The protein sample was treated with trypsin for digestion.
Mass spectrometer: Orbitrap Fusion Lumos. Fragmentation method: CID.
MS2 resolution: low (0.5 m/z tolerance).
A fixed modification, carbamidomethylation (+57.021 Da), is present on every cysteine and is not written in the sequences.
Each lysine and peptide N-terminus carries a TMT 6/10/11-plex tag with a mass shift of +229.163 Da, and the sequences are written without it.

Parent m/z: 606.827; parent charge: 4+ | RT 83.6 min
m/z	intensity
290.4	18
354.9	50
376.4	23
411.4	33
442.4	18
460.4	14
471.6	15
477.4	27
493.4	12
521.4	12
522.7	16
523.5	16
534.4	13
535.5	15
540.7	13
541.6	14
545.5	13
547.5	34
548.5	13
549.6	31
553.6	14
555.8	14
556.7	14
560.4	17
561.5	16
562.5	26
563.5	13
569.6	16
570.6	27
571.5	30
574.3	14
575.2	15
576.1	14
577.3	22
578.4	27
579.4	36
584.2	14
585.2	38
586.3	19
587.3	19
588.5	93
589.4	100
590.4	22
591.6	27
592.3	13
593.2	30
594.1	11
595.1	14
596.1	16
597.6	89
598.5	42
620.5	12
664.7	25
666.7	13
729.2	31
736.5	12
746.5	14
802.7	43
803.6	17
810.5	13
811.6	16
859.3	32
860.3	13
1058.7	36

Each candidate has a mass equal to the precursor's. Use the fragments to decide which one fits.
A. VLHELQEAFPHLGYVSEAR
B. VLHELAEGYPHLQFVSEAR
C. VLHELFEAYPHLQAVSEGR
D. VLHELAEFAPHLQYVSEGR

Answer: C, VLHELFEAYPHLQAVSEGR. Matched b and y fragment ions: 12 for A, 10 for B, 17 for C and 12 for D.

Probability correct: 99%
Matched peaks: b4²⁺ at 354.9, y14²⁺ at 802.7, b8²⁺ at 585.2, b3 at 579.4, y5 or y10²⁺ at 547.5, b5²⁺ at 411.4, y15²⁺ at 859.3, b7²⁺ at 549.6, y13²⁺ at 729.2, y12²⁺ at 664.7, b2 at 442.4, b3²⁺ at 290.4, y14³⁺ at 535.5, y7 at 746.5, b9²⁺ at 666.7